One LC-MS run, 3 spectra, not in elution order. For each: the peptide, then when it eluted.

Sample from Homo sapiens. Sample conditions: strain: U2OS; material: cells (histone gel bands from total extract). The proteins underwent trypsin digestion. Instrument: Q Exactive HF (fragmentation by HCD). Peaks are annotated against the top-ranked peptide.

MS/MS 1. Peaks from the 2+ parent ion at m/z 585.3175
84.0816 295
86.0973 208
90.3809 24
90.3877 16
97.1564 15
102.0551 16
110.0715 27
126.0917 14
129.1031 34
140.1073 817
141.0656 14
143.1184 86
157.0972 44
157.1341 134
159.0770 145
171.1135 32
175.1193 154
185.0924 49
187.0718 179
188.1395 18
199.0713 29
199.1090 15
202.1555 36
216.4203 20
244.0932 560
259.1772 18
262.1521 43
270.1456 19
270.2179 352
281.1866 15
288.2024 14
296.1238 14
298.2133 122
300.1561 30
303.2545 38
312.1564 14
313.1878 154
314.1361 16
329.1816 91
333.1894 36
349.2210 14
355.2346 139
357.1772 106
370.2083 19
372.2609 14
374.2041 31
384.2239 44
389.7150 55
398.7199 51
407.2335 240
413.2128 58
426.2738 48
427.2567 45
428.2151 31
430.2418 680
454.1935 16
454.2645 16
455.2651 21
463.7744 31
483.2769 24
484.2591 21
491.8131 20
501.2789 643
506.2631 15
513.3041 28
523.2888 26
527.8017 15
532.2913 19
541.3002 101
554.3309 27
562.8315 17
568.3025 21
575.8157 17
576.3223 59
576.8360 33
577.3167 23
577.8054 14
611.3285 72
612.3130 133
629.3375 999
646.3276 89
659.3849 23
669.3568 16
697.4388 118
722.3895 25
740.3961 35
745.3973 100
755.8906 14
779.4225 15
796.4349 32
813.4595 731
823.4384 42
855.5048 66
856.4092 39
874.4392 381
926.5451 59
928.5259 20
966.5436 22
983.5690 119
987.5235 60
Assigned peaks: 86.0973 imm. L/I, 143.1184 internal GL-CO, 159.0770 a2, 171.1135 internal GL, 175.1193 y1, 187.0718 b2, 244.0932 b3, 262.1521 y2, 270.2179 internal LK[+56.0262]-CO, 298.2133 internal LK[+56.0262], 313.1878 internal K[+56.0262]Q, 329.1816 a4, 333.1894 y3, 355.2346 internal GLK[+56.0262], 357.1772 b4, 384.2239 internal K[+56.0262]QA, 398.7199 y7-NH3^2, 407.2335 y7^2, 413.2128 y4-NH3, 426.2738 internal LK[+56.0262]Q, 430.2418 y4, 455.2651 y8-NH3^2, 463.7744 y8^2, 501.2789 y5, 513.3041 a5, 523.2888 b5-H2O, 527.8017 y10^2, 541.3002 b5, 611.3285 y6-H2O, 612.3130 y6-NH3, 629.3375 y6, 669.3568 b6, 722.3895 b7-H2O, 740.3961 b7, 796.4349 y7-NH3, 813.4595 y7, 926.5451 y8, 966.5436 y9-NH3, 983.5690 y9
Candidate: DAGLK[+56.0262]QAPASR
Chance of being right: 0.90
Not ruled out: none found
Retention time: 35.9 min

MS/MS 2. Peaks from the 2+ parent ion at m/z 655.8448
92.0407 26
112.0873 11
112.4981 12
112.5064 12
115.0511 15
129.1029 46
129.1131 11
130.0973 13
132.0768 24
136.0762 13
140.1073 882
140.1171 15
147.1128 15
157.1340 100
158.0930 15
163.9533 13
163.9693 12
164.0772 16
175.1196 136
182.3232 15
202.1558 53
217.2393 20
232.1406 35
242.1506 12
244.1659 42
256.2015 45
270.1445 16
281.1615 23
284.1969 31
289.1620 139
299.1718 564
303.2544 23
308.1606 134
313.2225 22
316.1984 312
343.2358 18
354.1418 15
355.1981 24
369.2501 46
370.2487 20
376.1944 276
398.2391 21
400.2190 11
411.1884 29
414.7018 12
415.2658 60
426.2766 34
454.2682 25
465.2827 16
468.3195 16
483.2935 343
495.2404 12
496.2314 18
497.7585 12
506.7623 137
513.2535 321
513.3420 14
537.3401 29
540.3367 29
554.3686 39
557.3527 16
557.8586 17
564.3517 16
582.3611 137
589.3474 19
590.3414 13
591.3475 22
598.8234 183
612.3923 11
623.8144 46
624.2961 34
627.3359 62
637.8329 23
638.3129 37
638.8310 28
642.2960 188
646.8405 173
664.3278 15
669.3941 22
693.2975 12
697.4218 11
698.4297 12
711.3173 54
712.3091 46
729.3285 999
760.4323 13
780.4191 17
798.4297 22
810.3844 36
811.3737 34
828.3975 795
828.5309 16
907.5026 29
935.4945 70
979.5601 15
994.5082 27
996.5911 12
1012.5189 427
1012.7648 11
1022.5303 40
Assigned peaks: 112.0873 imm. R-NH3, 115.0511 b2, 129.1131 imm. R, 158.0930 y1-NH3, 175.1196 y1, 232.1406 y2, 242.1506 internal GK[+56.0262], 256.2015 internal K[+56.0262]V-CO, 281.1615 b3-H2O, 284.1969 internal K[+56.0262]V, 289.1620 y3, 299.1718 b3, 354.1418 internal SEH, 369.2501 internal K[+56.0262]K[+56.0262], 376.1944 y4, 414.7018 y8^2, 465.2827 b4-H2O, 468.3195 internal K[+56.0262]K[+56.0262]V, 483.2935 b4, 495.2404 y5-H2O, 496.2314 y5-NH3, 497.7585 y9-H2O^2, 506.7623 y9^2, 513.2535 y5, 554.3686 a5, 564.3517 b5-H2O, 582.3611 b5, 598.8234 y10^2, 627.3359 y11^2, 642.2960 y6, 646.8405 precursor-H2O^2, 669.3941 b6, 711.3173 y7-H2O, 729.3285 y7, 780.4191 b7-H2O, 798.4297 b7, 810.3844 y8-H2O, 811.3737 y8-NH3, 828.3975 y8, 907.5026 a8, 935.4945 b8, 994.5082 y9-H2O, 1012.5189 y9, 1022.5303 b9
Candidate: GGK[+56.0262]K[+56.0262]VSEHSGGR
Chance of being right: 0.90
Not ruled out: none found
Retention time: 29.6 min

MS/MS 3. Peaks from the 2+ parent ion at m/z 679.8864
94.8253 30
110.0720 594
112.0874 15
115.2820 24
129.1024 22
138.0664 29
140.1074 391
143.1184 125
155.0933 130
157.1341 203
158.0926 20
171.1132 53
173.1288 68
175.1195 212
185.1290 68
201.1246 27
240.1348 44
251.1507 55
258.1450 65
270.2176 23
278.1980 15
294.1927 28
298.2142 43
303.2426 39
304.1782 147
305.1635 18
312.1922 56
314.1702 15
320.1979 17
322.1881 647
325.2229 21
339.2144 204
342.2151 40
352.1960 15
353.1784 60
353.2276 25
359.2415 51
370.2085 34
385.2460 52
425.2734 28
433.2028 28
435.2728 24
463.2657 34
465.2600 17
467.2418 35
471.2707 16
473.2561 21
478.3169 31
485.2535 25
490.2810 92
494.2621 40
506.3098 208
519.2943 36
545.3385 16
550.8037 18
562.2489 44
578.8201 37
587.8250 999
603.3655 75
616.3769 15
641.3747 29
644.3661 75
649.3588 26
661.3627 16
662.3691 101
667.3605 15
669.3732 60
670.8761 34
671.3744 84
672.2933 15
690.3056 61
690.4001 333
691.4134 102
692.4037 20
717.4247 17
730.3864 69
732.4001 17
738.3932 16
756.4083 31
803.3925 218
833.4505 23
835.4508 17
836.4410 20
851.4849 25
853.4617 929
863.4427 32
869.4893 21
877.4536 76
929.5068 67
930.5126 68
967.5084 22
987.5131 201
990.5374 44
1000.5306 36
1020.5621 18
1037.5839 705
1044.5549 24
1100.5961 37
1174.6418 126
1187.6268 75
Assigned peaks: 110.0720 imm. H, 112.0874 imm. R-NH3, 157.1341 a2, 158.0926 y1-NH3, 173.1288 internal SL-CO, 175.1195 y1, 185.1290 b2, 201.1246 internal SL, 251.1507 internal LH, 294.1927 a3, 304.1782 b3-H2O, 322.1881 b3, 342.2151 y2-NH3, 359.2415 y2, 435.2728 internal LHK[+56.0262], 473.2561 y3-NH3, 478.3169 a4, 485.2535 internal HK[+56.0262]Y, 490.2810 y3, 506.3098 b4, 519.2943 y7^2, 578.8201 y8-H2O^2, 587.8250 y8^2, 603.3655 y4, 641.3747 a5, 644.3661 y9^2, 669.3732 b5, 670.8761 precursor-H2O^2, 671.3744 precursor-NH3^2, 690.4001 y5, 738.3932 b6-H2O, 756.4083 b6, 835.4508 y6-H2O, 836.4410 y6-NH3, 851.4849 b7-H2O, 853.4617 y6, 869.4893 b7, 1000.5306 b8, 1020.5621 y7-NH3, 1037.5839 y7, 1174.6418 y8
Candidate: ALHK[+56.0262]YSLMK[+56.0262]R
Chance of being right: 0.90
Not ruled out: none found
Retention time: 49.3 min